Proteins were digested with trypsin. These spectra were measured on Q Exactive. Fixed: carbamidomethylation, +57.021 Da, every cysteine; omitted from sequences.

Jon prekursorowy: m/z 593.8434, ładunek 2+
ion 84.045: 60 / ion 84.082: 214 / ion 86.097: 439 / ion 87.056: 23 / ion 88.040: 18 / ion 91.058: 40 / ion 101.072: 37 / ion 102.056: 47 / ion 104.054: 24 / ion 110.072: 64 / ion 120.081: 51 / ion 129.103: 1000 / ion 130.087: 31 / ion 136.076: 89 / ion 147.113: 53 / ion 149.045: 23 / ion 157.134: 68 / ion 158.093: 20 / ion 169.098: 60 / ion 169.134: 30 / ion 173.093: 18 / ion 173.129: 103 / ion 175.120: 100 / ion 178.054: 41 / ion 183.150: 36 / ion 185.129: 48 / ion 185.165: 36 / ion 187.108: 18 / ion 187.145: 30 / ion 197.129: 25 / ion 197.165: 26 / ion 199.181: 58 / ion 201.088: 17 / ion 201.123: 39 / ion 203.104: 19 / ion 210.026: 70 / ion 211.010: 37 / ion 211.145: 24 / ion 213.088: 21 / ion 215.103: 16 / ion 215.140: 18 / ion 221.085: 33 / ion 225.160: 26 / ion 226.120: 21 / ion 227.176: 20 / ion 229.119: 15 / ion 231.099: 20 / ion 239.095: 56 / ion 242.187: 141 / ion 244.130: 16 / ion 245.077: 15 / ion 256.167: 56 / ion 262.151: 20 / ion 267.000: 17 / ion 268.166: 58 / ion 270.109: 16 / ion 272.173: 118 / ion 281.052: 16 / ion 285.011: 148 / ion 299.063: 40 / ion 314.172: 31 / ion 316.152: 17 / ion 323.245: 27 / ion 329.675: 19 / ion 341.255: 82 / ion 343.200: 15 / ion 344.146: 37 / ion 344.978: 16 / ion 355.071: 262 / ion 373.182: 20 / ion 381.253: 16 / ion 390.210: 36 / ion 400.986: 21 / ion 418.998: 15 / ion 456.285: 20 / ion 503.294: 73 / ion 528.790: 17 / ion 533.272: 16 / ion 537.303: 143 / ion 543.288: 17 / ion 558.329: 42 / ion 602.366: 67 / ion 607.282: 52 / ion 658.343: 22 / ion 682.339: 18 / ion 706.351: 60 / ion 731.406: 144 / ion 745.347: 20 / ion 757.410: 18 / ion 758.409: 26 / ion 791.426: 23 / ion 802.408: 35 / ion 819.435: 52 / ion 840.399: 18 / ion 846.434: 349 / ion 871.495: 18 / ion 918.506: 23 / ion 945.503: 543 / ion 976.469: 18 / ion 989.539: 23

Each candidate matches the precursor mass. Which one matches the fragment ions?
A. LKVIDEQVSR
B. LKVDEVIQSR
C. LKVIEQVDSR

B = LKVDEVIQSR. Matched ions (b and y): 7 for A, 12 for B and 7 for C.

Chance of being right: 99%
Fragment annotation:
175.120 → y1 +R
262.151 → y2 +S
390.210 → y3 +Q
503.294 → y4 +I
602.366 → y5 +V
731.406 → y6 +E
846.434 → y7 +D
945.503 → y8 +V
537.303 → y9++ +K
242.187 → b2 +LK
341.255 → b3 +V
456.285 → b4 +D
158.093 → y1-NH3
373.182 → y3-NH3
528.790 → y9-NH3++
225.160 → b2-NH3
323.245 → b3-H2O
343.200 → KVD internal
344.146 → VDE internal
84.045 → imm(E-H2O)
84.082 → imm(K-NH3)
86.097 → imm(L/I)
88.040 → imm(D)
101.072 → imm(Q)
102.056 → imm(E)